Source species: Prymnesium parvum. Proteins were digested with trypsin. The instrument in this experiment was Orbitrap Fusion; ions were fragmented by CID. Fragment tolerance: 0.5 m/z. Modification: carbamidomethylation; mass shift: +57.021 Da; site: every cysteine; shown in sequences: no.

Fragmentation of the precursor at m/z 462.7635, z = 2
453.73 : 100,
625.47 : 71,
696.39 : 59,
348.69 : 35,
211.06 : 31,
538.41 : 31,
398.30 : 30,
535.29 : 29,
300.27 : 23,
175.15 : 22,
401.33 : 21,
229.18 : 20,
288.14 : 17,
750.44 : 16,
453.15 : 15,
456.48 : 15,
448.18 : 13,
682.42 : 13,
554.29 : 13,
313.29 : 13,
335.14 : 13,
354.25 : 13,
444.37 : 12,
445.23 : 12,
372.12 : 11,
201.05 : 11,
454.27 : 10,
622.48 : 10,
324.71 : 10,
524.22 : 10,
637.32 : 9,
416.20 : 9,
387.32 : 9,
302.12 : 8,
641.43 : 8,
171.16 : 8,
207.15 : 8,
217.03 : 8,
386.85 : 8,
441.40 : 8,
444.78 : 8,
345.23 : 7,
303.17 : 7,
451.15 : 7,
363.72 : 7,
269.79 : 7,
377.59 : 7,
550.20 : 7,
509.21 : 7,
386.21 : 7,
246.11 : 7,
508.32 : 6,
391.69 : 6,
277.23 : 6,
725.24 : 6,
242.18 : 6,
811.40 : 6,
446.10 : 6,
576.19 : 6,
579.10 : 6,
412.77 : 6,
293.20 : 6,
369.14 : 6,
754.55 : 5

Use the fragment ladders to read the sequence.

Neutral mass 923.512 Da (precursor m/z 462.7635, 2+).

y series (read from the C-terminus; start 19.018, water plus a proton):
y1 175.15: +156.13 = R
y2 288.14: +112.99 = L/I
y3 401.33: +113.19 = L/I
y4 538.41: +137.08 = H
y5 625.47: +87.06 = S
y6 696.39: +70.92 = A
Intact peptide (MH+) less the final y ion: 228.13 = a gap (could be D + L/I, or E + V, or M + P, or N + N, in either order)

b ladder (N-terminus first), start = proton (1.007):
b2 229.18: +228.17 = a gap (could be D + L/I, or E + V, or M + P, or N + N, in either order)
b3 300.27: +71.09 = A
b4 387.32: +87.05 = S
b5 524.22: +136.90 = H
b6 637.32: +113.10 = L/I
b7 750.44: +113.12 = L/I
From the final b ion to the whole peptide (MH+ minus water): 156.07 = R

So far the sequence reads [228.17]ASHLLR, with masses in place of the unread parts. Leu and Ile weigh the same, so both are written L.

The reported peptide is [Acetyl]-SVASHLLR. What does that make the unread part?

228.17: [Acetyl]-SV, 228.111 by calculation
Peptide mass: 923.519 Da (calculated).

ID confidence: near certain
Assignments:
ion	m/z
y1	175.15
y2	288.14
y3	401.33
y4	538.41
y4^2	269.79
y5	625.47
y5^2	313.29
y6	696.39
y6^2	348.69
y7^2	398.30
b2	229.18
b3	300.27
b4	387.32
b5	524.22
b6	637.32
b7	750.44
b2-H2O	211.06
b4-H2O	369.14
parent-H2O^2	453.73